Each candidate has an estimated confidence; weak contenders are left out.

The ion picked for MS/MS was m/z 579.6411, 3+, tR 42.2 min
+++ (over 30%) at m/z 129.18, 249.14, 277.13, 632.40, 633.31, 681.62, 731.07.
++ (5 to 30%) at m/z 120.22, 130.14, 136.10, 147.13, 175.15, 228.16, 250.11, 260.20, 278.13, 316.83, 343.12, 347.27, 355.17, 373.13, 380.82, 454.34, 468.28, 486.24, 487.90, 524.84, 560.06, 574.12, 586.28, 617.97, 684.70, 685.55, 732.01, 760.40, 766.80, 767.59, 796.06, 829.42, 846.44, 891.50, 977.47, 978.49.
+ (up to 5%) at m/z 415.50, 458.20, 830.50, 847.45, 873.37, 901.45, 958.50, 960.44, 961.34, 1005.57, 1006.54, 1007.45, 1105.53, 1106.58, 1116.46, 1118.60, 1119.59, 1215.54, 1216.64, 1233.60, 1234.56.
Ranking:
* FEVKDLNMKPGMSLK (0.99)
Elemental formula: C77H129N19O22S2; Calculated mass: 1735.9001 Da; Precursor mass error: +0.8 ppm; Matched intensity: 66%; Cleavages seen: 11 of 14; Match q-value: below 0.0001; Source protein: Galectin-2 (Lgals2, Q9CQW5); Position in protein: 5-19; Organism: Mus musculus; Precursor neutral mass: 1735.901 Da
Assignments: 632.40 is y(6), 129.18 is y(1)-H2O, 731.07 is y(13)(2+), 681.62 is y(12)(2+), 277.13 is b(2), 249.14 is a(2), 633.31 is y(6) M+1, 316.83 is y(6)(2+), 796.06 is b(14)(2+), 560.06 is y(10)(2+), 147.13 is y(1), 977.47 is b(8), 260.20 is y(2), 846.44 is b(7), 760.40 is y(7), 978.49 is b(8) M+1, 829.42 is b(7)-NH3, 486.24 is b(4)-H2O, 347.27 is y(3), 891.50 is y(8), 380.82 is y(7)(2+), 847.45 is b(7) M+1, 830.50 is b(7)-NH3 M+1, 1233.60 is y(11), 1005.57 is y(9), 960.44 is b(8)-NH3, 1234.56 is y(11) M+1, 1105.53 is b(9), 961.34 is b(8)-NH3 M+1, 1106.58 is b(9) M+1, 1006.54 is y(9) M+1, 1118.60 is y(10), 1119.59 is y(10) M+1

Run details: Organism(s): Mus musculus. Conditions of this sample: strain: C57BL/6; material: jejunum enterocytes. Digestion was done with trypsin. Fragmentation used: HCD. Low-resolution MS/MS; allow 0.5 m/z on fragment masses.